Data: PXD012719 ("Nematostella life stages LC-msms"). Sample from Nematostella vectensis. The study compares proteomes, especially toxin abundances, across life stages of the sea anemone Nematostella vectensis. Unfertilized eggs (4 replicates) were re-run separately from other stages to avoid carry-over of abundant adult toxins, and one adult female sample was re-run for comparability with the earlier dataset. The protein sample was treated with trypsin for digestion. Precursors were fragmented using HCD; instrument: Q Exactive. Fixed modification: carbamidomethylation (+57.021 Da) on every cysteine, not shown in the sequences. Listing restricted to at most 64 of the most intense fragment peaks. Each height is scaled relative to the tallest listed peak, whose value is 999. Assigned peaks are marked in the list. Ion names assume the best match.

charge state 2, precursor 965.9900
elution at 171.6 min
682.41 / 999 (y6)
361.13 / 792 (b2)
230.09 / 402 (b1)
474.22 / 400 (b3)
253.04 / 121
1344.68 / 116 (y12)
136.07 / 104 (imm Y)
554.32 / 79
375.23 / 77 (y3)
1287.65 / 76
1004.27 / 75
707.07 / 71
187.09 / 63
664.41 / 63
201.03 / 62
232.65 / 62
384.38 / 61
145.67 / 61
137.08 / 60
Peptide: [Carbamyl]-WMILGPMDYVPPIEVK, 0.40; alternatively something else, 0.60
Observed mass: 1929.965 Da